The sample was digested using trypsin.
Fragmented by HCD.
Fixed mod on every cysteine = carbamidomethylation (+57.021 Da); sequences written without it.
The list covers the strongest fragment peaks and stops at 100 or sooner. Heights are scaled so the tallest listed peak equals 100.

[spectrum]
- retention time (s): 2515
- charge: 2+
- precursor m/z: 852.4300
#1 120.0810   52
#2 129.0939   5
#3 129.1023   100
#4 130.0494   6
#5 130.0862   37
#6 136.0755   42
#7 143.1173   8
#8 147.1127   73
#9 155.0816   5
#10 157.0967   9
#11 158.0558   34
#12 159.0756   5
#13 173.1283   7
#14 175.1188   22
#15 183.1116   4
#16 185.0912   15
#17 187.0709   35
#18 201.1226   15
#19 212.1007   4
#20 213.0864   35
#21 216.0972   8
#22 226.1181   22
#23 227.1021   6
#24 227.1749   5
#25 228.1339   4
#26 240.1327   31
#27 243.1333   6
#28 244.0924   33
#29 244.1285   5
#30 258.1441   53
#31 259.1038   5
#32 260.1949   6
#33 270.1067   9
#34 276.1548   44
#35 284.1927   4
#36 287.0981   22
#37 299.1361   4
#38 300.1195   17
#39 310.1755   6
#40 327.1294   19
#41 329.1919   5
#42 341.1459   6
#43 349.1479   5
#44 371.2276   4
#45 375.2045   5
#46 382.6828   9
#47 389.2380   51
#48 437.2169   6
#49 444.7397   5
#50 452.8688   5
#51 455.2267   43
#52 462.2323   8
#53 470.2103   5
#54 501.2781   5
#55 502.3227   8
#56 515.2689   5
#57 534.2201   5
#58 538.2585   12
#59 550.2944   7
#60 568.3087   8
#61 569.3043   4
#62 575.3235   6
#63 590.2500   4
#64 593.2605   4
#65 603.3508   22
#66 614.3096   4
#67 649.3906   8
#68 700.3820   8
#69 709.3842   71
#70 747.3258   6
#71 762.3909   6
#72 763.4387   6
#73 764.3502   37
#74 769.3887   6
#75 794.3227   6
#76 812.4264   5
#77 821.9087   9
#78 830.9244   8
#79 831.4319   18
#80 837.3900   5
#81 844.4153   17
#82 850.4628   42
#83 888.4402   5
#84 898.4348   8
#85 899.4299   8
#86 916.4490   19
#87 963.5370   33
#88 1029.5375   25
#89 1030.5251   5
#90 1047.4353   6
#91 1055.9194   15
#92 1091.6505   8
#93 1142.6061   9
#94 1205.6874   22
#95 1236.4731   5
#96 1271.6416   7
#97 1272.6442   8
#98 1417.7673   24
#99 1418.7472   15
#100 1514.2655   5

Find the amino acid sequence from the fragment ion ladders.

Charge 2+ and m/z 852.4300 put the neutral mass of the precursor at 1702.845 Da.

y fragments, read from the C-terminus, starting with one water and one proton (19.018):
y1 147.1127: +128.0949 = K
y2 276.1548: +129.0421 = E
y3 389.2380: +113.0832 = L/I
y4 502.3227: +113.0847 = L/I
y5 649.3906: +147.0679 = F
y6 763.4387: +114.0481 = N
y7 850.4628: +87.0241 = S
y9 1091.6505: +241.1877 = a gap consistent with K + L/I
y? 1205.6874: +114.0369 = perhaps N, or G + G
y? 1417.7673: +212.0799 = a gap consistent with D + P
What is left from the last y ion to MH+: 286.09 = an open gap

Here is the b series, read from the N-terminus and starting from a proton (1.007):
b? 158.0558: +157.0485 = an open gap
b? 287.0981: +129.0423 = E

Putting the steps together: (157.0485 Da)E(212.0799 Da)(114.0369 Da)(241.1877 Da)SNFLLEK. This is not a full sequence. I and L are not distinguished.

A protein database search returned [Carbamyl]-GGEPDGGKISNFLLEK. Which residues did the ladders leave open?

[Carbamyl]-GG accounts for the 157.0485 gap (calc. 157.049).
PD accounts for the 212.0799 gap (calc. 212.080).
GG accounts for the 114.0369 gap (calc. 114.043).
KI accounts for the 241.1877 gap (calc. 241.179).
Calculated mass 1702.853 Da; observed 1702.845 Da.

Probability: 99%
Peaks accounted for: imm. F at 120.0810, y1-H2O+ at 129.1023, y1-NH3+ at 130.0862, y1+ at 147.1127, b2+ at 158.0558, GE-CO internal at 159.0756, IS-CO internal at 173.1283, IS-H2O internal at 183.1116, PD-CO internal at 185.0912, GE internal at 187.0709, IS internal at 201.1226, PD internal at 213.0864, EP internal at 227.1021, LL internal at 227.1749, LE internal at 243.1333, y2-H2O+ at 258.1441, a3+ at 259.1038, PDG internal at 270.1067, y2+ at 276.1548, b3+ at 287.0981, PDGG internal at 327.1294, SNF internal at 349.1479, y3-H2O+ at 371.2276, NFL internal at 375.2045, y3+ at 389.2380, PDGGK internal at 455.2267, ISNF internal at 462.2323, y4+ at 502.3227, PDGGKI internal at 568.3087, b12-NH3++ at 593.2605, y11++ at 603.3508, y5+ at 649.3906, y13-H2O++ at 700.3820, y13++ at 709.3842, y6+ at 763.4387, y7+ at 850.4628, y9+ at 1091.6505, y11+ at 1205.6874, y13+ at 1417.7673